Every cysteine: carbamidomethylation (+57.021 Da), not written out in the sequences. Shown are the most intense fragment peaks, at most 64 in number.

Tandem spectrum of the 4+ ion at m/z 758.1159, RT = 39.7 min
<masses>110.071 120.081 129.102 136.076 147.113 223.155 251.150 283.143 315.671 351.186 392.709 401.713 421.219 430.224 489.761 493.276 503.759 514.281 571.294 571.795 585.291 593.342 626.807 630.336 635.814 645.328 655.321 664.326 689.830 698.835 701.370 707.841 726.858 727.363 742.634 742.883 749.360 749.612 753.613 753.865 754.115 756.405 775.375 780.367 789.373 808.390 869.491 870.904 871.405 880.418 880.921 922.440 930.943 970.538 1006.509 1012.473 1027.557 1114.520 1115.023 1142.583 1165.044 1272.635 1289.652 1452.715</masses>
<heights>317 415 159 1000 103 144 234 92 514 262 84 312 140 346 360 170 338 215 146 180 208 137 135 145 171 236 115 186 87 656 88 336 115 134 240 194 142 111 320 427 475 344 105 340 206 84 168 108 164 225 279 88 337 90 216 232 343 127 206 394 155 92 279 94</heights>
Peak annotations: 110.07 = imm(H), 120.08 = imm(F), 129.10 = y1-18, 136.08 = imm(Y), 147.11 = y1, 223.16 = a2, 251.15 = b2, 315.67 = b5^2, 351.19 = b6^2, 392.71 = b7-18^2, 401.71 = b7^2, 421.22 = b8-18^2, 430.22 = b8^2, 493.28 = b4, 503.76 = b9^2, 514.28 = y9^2, 571.80 = y10^2, 585.29 = b10^2, 593.34 = y5, 626.81 = b11-18^2, 630.34 = b5, 635.81 = b11^2, 645.33 = y11^2, 655.32 = b12-18^2, 664.33 = b12^2, 698.84 = b13-18^2, 701.37 = b6, 707.84 = b13^2, 726.86 = y12^2, 727.36 = y12^2 M+1, 753.61 = precursor-18^4, 753.87 = precursor-17^4, 754.12 = precursor-17^4 M+1, 756.41 = y6, 780.37 = b14-18^2, 789.37 = b14^2, 808.39 = y13^2, 869.49 = y7, 870.90 = b15^2, 871.41 = b15^2 M+1, 880.42 = y15^2, 880.92 = y15^2 M+1, 930.94 = y16^2, 970.54 = y8, 1006.51 = b9, 1012.47 = y17^2, 1027.56 = y9, 1114.52 = y19^2, 1115.02 = y19^2 M+1, 1142.58 = y10, 1165.04 = y20^2, 1272.64 = y11-17, 1289.65 = y11, 1452.72 = y12
Likeliest peptide: HLIEHATGFYTGSYYFDGTLYNKGFK
Chance of being right: 99%
Modified residues: none
Calculated monoisotopic mass: 3028.4396 Da
Intensity explained: 89%
Measured neutral mass: 3028.434 Da
Order not fixed by the main ion series: H1-L2, I3-E4, N22-F25

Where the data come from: Sample conditions: run type: standard. Ion dissociation was performed by HCD. Material: synthetic peptides.